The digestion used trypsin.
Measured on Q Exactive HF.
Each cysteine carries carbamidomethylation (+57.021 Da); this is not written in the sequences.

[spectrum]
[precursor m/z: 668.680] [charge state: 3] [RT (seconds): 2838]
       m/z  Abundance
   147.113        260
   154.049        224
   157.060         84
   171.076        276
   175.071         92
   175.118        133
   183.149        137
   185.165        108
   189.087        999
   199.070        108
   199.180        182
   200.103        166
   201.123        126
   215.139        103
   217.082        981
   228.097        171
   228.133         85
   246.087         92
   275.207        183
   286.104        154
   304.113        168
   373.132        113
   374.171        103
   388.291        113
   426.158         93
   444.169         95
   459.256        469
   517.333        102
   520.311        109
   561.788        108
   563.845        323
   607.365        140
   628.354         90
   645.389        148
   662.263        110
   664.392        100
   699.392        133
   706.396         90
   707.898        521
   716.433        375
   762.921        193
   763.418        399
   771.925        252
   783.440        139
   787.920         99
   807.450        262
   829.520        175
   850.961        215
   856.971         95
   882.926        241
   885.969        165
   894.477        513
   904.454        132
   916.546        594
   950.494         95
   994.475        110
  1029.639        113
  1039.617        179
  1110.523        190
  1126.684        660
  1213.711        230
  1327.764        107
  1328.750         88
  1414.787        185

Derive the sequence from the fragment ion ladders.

Precursor m/z 668.680, charge 3+, neutral mass 2003.018 Da.

Reading the y ions from the C-terminus, with water plus a proton (19.018) as the start:
y1 147.113: +128.095 = K
y2 275.207: +128.094 = K
y3 388.291: +113.084 = L/I
y4 517.333: +129.042 = E
y5 645.389: +128.056 = Q
y6 716.433: +71.044 = A
y7 829.520: +113.087 = L/I
y8 916.546: +87.026 = S
y9 1029.639: +113.093 = L/I
y10 1126.684: +97.045 = P
y11 1213.711: +87.027 = S
y12 1327.764: +114.053 = N
y13 1414.787: +87.023 = S
From the end of the y ladder to the whole peptide (MH+): 589.24 = a stretch that the mass alone does not identify

Reading the b ions from the N-terminus, with a proton (1.007) as the start:
b2 217.082: +216.075 = a gap, perhaps D + T, or E + S
b3 304.113: +87.031 = S

b 304.113 plus y 1414.787 differs from the neutral mass plus two protons by 286.13 = a stretch that the mass alone does not identify

That gives {216.075}S{286.13}SNSPLSLAQELKK; these steps do not settle the rest. Each L may be isoleucine.

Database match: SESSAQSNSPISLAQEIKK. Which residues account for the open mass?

- SE: calculated 216.075, observed 216.075
- SAQ: calculated 286.128, observed 286.13
Peptide mass: 2003.017 Da (calculated).

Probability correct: 0.99
Peak annotations: 147.113 = y1 | 275.207 = y2 | 388.291 = y3 | 517.333 = y4 | 645.389 = y5 | 716.433 = y6 | 829.520 = y7 | 916.546 = y8 | 1029.639 = y9 | 1126.684 = y10 | 563.845 = y10 2+ | 1213.711 = y11 | 607.365 = y11 2+ | 1327.764 = y12 | 1414.787 = y13 | 707.898 = y13 2+ | 771.925 = y14 2+ | 807.450 = y15 2+ | 850.961 = y16 2+ | 894.477 = y17 2+ | 217.082 = b2 | 304.113 = b3 | 762.921 = y14-H2O 2+ | 763.418 = y14-NH3 2+ | 885.969 = y17-NH3 2+ | 950.494 = y18-NH3 2+ | 199.070 = b2-H2O | 286.104 = b3-H2O | 373.132 = b4-H2O | 444.169 = b5-H2O | 189.087 = a2 | 157.060 = internal SS-H2O | 175.071 = internal SS | 200.103 = internal AQ | 201.123 = internal IS